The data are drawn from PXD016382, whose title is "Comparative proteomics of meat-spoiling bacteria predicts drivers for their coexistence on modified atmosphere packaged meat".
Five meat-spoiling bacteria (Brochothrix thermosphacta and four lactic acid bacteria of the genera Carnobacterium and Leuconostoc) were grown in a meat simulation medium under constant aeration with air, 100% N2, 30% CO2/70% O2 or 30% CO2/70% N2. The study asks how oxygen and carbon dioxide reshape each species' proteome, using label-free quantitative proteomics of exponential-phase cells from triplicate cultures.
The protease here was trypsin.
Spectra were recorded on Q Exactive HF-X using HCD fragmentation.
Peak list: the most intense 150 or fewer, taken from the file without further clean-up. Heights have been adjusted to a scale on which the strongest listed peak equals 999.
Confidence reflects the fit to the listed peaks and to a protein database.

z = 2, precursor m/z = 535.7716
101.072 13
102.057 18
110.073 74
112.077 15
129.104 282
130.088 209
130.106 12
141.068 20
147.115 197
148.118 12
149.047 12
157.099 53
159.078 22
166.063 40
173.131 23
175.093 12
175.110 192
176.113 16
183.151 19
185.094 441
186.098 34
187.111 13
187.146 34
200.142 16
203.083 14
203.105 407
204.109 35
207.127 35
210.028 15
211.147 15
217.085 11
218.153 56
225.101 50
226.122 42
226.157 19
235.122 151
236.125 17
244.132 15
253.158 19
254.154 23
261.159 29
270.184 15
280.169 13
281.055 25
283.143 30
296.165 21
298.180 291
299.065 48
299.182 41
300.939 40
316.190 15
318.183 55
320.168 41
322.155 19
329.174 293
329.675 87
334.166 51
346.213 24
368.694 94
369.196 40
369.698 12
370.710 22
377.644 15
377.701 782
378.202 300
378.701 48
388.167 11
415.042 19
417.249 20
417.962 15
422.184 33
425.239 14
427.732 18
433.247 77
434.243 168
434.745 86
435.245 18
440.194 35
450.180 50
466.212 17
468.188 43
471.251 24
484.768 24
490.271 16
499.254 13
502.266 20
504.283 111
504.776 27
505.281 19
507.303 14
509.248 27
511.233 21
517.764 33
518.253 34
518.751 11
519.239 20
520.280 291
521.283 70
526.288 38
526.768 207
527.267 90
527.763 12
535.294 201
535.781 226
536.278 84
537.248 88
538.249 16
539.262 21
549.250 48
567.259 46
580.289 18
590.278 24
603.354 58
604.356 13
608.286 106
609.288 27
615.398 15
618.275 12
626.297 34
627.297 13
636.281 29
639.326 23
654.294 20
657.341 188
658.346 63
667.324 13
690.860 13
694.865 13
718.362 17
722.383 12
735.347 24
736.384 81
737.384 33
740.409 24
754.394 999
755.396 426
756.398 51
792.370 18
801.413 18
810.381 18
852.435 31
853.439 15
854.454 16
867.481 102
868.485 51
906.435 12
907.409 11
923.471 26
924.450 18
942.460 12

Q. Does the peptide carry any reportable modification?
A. Modifications to report: none.

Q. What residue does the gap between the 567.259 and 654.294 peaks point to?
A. The gap equals 87.035 and corresponds to serine (S), which has a residue mass of 87.032.

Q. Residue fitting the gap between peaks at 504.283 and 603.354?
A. Taking the difference yields 99.071, in agreement with valine (V), residue mass 99.068.

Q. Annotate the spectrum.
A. 147.12: y1 +K; 261.16: y2 +N; 318.18: y3 +G; 417.25: y4 +V; 504.28: y5 +S; 603.35: y6 +V; 740.41: y7 +H; 370.71: y7^2+; 854.45: y8 +N; 427.73: y8^2+; 471.25: y9^2+ +S; 217.09: b2 +ES; 468.19: b4 +NH; 567.26: b5 +V; 654.29: b6 +S; 810.38: b8 +VG; 129.10: y1-H2O; 130.09: y1-NH3; 244.13: y2-NH3; 923.47: y9-H2O; 924.45: y9-NH3; 450.18: b4-H2O; 549.25: b5-H2O; 636.28: b6-H2O; 735.35: b7-H2O; 792.37: b8-H2O; 907.41: b9-NH3; 102.06: a1; 440.19: a4; 539.26: a5; 626.30: a6; 526.77: precursor-H2O^2+; 110.07: immonium H; 130.11: y1-H2O isotope; 148.12: y1 isotope; 527.27: precursor-H2O^2+ isotope; 604.36: y6 isotope; 627.30: a6 isotope

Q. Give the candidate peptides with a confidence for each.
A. ESNHVSVGNK (prob. 99%)

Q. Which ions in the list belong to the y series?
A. y1, y2, y3, y4, y5, y6, y7, y8 and y9.

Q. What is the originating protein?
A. Bacterial archaeo-eukaryotic release factor family 6 domain-containing protein (KII88_01300, A0AB35FX07, Leuconostoc gelidum), residues 163 to 172; the same sequence is also encoded elsewhere (other genes: 2).

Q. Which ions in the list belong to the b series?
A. b2, b4, b5, b6 and b8.

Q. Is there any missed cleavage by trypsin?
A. None were missed.